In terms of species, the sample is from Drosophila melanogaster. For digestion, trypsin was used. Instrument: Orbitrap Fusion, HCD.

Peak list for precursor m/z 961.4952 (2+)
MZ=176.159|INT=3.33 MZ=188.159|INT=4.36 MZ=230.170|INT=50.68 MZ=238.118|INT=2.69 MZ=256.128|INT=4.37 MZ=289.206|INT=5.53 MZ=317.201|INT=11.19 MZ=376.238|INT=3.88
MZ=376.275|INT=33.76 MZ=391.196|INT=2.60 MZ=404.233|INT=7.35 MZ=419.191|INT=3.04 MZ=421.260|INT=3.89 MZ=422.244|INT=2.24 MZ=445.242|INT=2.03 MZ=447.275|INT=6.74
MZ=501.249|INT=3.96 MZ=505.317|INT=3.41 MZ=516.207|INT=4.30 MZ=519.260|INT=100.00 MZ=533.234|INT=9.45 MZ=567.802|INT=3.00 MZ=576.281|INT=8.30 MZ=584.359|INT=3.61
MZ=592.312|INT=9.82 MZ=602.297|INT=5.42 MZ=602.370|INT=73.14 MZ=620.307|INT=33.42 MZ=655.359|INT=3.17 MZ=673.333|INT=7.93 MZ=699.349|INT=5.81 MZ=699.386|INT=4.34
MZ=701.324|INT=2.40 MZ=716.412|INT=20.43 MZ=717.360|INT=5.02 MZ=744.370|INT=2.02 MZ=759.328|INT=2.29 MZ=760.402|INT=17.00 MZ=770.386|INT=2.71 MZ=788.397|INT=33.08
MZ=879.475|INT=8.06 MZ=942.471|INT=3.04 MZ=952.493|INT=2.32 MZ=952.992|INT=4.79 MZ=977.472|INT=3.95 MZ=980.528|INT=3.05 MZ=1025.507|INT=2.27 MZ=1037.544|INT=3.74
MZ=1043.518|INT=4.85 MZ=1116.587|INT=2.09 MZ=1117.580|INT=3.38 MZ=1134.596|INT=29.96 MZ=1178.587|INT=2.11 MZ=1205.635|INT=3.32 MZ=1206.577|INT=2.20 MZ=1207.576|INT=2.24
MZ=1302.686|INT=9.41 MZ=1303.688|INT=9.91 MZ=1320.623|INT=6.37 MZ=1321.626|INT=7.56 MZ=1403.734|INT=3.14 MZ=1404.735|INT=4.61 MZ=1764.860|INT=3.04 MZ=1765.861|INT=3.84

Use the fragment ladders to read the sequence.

The precursor ion at m/z 961.4952 carries charge 2+, so its neutral mass is 1920.976 Da.

Reading the y ions from the C-terminus, with water plus a proton (19.018) as the start:
y1 376.275: +357.257 = K(+229.16)
y2 505.317: +129.042 = E
y3 602.370: +97.053 = P
y4 716.412: +114.042 = N
y5 879.475: +163.063 = Y
y6 980.528: +101.053 = T
y7 1037.544: +57.016 = G
y8 1134.596: +97.052 = P
y9 1205.635: +71.039 = A
y10 1302.686: +97.051 = P
y11 1403.734: +101.048 = T
MH+ minus the last y ion: 518.25 = possibly C + W, after taking off the terminal +229.16 (order not shown)

Starting from a proton (1.007), the b series reads from the N-terminus:
b1 317.201: +316.194 = S with the terminal +229.16
b2 404.233: +87.032 = S
b3 519.260: +115.027 = D
b4 620.307: +101.047 = T
b5 717.360: +97.053 = P
b6 788.397: +71.037 = A
b8 942.471: +154.074 = possibly G + P (order not shown)
b9 1043.518: +101.047 = T
b10 1206.577: +163.059 = Y
b11 1320.623: +114.046 = N
Interval from the last b ion to the full peptide (MH+ less H2O): 583.35 = a gap (residues unknown)

The matched peptide reads (tmt)-SSDTPAPGTYNPEK(tmt) and has a calculated mass of 1920.983 Da.

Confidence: confident
Marked peaks: cleaved tag 230.170, internal-PGT-H2O 238.118, internal-PGT 256.128, a1 289.206, b1 317.201, a2 376.238, y1 376.275, b2 404.233, internal-PGTY 419.191, b3-H2O 501.249, y2 505.317, b3 519.260, internal-PGTYN 533.234, y8++ 567.802, y3-H2O 584.359, a4 592.312, b4-H2O 602.297, y3 602.370, b4 620.307, b5-H2O 699.349, y4-NH3 699.386, y4 716.412, b5 717.360, a6 760.402, b6-H2O 770.386, b6 788.397, y5 879.475, b8 942.471, p-H2O++ 952.493, p-NH3++ 952.992, y6 980.528, b9-H2O 1025.507, y7 1037.544, b9 1043.518, y8-H2O 1116.587, y8-NH3 1117.580, y8 1134.596, a10 1178.587, y9 1205.635, b10 1206.577, b10 iso1 1207.576, y10 1302.686, y10 iso1 1303.688, b11 1320.623, b11 iso1 1321.626, y11 1403.734, y11 iso1 1404.735